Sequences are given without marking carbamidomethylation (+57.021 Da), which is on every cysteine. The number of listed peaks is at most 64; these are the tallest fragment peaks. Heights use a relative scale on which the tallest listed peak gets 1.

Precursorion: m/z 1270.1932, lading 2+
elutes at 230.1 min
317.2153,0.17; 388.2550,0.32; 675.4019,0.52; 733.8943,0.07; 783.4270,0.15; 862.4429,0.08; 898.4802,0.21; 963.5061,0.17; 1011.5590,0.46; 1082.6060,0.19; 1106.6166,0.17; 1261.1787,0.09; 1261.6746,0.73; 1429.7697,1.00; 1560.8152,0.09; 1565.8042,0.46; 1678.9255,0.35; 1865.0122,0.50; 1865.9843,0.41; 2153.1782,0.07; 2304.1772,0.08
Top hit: VLDREWVLAQANAVLADSTVAAVK
Posterior probability: 90%
Molecular formula: C113H187N31O35
Matched intensity: 62%
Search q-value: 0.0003
Protein: hydroxymethylpyrimidine kinase (thiD, Q88DP2)
Residues: 58-81
Observed mass: 2538.372 Da
Order not fixed by the main ion series: V1-D3, R4-V7, Q10-A13, A16-D17, S18-V20, A22-K24
Marked peaks:
317.2153,0.17 = y3; 388.2550,0.32 = y4; 675.4019,0.52 = y7; 733.8943,0.07 = b13^2+; 783.4270,0.15 = b14^2+; 862.4429,0.08 = ?; 898.4802,0.21 = b7; 963.5061,0.17 = ?; 1011.5590,0.46 = b8; 1082.6060,0.19 = b9; 1106.6166,0.17 = y21^2+; 1261.1787,0.09 = p-H2O^2+; 1261.6746,0.73 = p-NH3^2+; 1429.7697,1.00 = ?; 1560.8152,0.09 = ?; 1565.8042,0.46 = ?; 1678.9255,0.35 = b15; 1865.0122,0.50 = b17; 1865.9843,0.41 = ?; 2153.1782,0.07 = ?; 2304.1772,0.08 = ?

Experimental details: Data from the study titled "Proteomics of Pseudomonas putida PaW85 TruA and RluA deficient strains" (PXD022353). The sample was prepared from Pseudomonas putida KT2440. The sample: strain: PaW85 (KT2440 isogenic); material: whole cells; genotype: rluA deletion; medium: M9 glucose + casamino acids; time: mid-log phase. enzyme=trypsin. The spectra were recorded on LTQ Orbitrap XL.